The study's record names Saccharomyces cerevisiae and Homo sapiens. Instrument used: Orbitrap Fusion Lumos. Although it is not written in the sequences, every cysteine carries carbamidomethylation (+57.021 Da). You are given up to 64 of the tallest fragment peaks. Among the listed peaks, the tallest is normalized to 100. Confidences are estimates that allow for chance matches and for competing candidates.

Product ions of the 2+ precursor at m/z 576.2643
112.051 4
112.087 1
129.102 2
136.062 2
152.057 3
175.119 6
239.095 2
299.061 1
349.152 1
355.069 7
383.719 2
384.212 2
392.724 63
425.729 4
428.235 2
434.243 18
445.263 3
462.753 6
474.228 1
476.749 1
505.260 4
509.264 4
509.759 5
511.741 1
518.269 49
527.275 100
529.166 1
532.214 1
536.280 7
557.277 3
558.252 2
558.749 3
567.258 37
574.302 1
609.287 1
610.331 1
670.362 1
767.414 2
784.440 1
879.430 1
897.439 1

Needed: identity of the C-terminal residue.
Arginine (R)

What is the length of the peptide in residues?
Number of residues: 9.

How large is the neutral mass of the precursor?
Applying (m/z − 1.00728) × 2 yields 1150.514 Da.

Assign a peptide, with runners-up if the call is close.
* EGT(ph)PLENRR | 0.99

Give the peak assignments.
[(112.087, "imm R-NH3"), (175.119, "y1"), (383.719, "y6-H2O^2+"), (384.212, "y6-NH3^2+"), (392.724, "y6^2+"), (428.235, "y3-NH3"), (434.243, "y7-H3PO4^2+"), (445.263, "y3"), (462.753, "y8-H3PO4^2+"), (474.228, "y7-H2O^2+"), (511.741, "y8^2+"), (527.275, "parent-H3PO4^2+"), (557.277, "y4-NH3"), (567.258, "parent-H2O^2+"), (574.302, "y4"), (609.287, "b6-H3PO4"), (610.331, "internal-PLENR"), (670.362, "y5-NH3"), (767.414, "y6-NH3"), (784.440, "y6"), (879.430, "b8-H3PO4")]

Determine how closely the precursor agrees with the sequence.
Since the calculated m/z is 576.2639, the error works out to +0.7 ppm.

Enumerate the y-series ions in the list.
y1, y3, y4, y6 and y8.

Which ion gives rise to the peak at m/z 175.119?
m/z 175.119 is y1: the last residue (R), charge 1+.

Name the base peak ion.
The signal at m/z 527.275 is annotated parent-H3PO4^2+: the whole peptide after loss of phosphoric acid.